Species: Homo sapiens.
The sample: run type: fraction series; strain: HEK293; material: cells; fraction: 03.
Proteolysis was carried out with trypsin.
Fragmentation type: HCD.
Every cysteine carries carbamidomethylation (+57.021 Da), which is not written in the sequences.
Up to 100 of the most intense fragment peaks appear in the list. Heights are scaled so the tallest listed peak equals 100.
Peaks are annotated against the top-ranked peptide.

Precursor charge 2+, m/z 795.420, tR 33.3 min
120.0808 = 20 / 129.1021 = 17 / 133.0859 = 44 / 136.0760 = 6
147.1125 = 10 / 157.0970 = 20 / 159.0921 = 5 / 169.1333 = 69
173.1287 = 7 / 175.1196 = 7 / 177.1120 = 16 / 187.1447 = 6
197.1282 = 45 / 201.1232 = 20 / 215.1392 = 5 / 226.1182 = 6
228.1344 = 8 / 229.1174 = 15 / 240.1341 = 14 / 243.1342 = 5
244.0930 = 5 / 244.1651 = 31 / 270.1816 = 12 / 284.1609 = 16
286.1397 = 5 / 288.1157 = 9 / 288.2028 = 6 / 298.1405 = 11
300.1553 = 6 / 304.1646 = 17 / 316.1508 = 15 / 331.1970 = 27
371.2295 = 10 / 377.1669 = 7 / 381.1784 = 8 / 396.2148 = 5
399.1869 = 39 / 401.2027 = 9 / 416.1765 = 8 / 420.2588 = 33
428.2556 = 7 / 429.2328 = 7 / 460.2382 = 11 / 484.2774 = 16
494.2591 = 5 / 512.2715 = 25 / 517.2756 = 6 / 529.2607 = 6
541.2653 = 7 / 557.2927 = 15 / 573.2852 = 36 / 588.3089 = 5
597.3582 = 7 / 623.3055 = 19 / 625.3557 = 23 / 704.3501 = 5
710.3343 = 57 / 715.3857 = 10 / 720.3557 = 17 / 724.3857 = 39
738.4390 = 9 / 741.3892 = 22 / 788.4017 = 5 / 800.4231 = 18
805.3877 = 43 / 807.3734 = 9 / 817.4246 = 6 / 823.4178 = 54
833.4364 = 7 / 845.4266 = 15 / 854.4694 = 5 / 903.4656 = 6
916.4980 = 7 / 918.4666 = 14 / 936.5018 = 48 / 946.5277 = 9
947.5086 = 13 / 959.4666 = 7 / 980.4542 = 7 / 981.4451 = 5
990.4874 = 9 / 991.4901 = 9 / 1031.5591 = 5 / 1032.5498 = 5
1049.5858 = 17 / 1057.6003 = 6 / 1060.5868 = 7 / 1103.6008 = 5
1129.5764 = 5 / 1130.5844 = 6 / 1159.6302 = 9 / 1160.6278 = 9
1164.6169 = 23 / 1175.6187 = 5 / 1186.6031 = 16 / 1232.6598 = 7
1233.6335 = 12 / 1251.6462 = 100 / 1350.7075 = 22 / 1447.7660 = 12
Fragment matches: [(129.1021, "y1-H2O"), (136.0760, "imm Y"), (147.1125, "y1"), (240.1341, "b2"), (244.1651, "y2"), (284.1609, "int(PVS)"), (298.1405, "int(SDL-H2O)"), (316.1508, "int(SDL)"), (331.1970, "y3"), (399.1869, "int(PVSD)"), (429.2328, "int(SDLL)"), (460.2382, "y4"), (512.2715, "int(PVSDL)"), (541.2653, "b5"), (623.3055, "y5"), (625.3557, "int(PVSDLL)"), (710.3343, "y6"), (715.3857, "y13-H2O^2+"), (724.3857, "y13^2+"), (823.4178, "y7"), (936.5018, "y8"), (1032.5498, "y9-NH3"), (1049.5858, "y9"), (1164.6169, "y10"), (1233.6335, "y11-H2O"), (1251.6462, "y11"), (1350.7075, "y12"), (1447.7660, "y13")]
Top hit: [+43.0058]-VPVSDLLLSYESPK
Probability correct: 0.99
PTMs: carbamylation on the N-terminus
Theoretical neutral mass: 1588.8348 Da
Matched intensity: 44%
Neutral mass: 1588.825 Da